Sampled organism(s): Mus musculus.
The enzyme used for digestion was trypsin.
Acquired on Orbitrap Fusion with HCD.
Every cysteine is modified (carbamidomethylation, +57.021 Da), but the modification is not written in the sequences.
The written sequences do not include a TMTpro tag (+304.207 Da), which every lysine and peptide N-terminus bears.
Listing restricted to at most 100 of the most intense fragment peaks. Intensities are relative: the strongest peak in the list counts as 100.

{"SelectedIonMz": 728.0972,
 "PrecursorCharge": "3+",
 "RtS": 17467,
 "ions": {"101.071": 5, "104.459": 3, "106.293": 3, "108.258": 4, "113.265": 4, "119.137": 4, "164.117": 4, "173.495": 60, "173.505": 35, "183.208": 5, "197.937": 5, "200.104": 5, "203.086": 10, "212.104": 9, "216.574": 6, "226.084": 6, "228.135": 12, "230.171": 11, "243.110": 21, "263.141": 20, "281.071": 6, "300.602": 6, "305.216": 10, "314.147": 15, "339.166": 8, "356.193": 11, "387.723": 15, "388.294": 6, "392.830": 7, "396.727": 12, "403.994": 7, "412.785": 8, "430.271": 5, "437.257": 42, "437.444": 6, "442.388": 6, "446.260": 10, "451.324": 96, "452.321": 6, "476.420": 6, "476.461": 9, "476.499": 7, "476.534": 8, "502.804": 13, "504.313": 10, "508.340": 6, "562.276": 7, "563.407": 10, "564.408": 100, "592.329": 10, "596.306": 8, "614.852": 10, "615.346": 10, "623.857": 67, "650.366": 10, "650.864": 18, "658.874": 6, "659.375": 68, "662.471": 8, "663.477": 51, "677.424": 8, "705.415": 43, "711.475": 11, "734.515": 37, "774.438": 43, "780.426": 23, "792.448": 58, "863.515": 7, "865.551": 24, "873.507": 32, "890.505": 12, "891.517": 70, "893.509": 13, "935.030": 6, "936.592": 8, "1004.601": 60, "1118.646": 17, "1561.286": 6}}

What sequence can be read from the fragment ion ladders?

Given a precursor m/z of 728.0972 and a charge of 3+, the neutral mass equals 2181.270 Da.

y ions, from the C-terminus, starting at water plus a proton (19.018):
y1 451.324: +432.306 = K(+304.21)
y2 564.408: +113.084 = L/I
y3 663.477: +99.069 = V
y4 734.515: +71.038 = A
y5 865.551: +131.036 = M
y6 936.592: +71.041 = A
Gap between the last y ion and the whole peptide (MH+): 1245.69 = residues left unassigned

The b-ion series, read from the N-terminus, with a start of 1.007 (one proton):
b 592.329: +591.322 = possibly T + W, after taking off the terminal +304.21
b 705.415: +113.086 = L/I
b 792.448: +87.033 = S
b 891.517: +99.069 = V
b 1004.601: +113.084 = L/I
b 1118.646: +114.045 = N

Joining the ladders at b 1118.646 and y 936.592: 128.05 = Q

The steps fix {591.322}LSVLNQAMAVLK, where a mass stands for residues that they leave open. Leu and Ile weigh the same, so both are written L.

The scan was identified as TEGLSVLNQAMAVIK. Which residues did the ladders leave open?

(+304.21)-TEG accounts for the 591.322 gap (calc. 591.319).
Calculated mass 2181.269 Da; observed 2181.270 Da.

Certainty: confident, 99%
Fragment matches: 451.32 y1, 564.41 y2, 663.48 y3, 734.52 y4, 865.55 y5, 936.59 y6, 592.33 b3, 705.42 b4, 792.45 b5, 891.52 b6, 1004.60 b7, 1118.65 b8, 774.44 b5-18, 873.51 b6-18, 677.42 a4, 200.10 internal QA, 203.09 internal AM, 228.14 internal LN, 243.11 internal NQ, 314.15 internal NQA, 356.19 internal LNQ, 101.07 Q immonium, 305.22 tag ion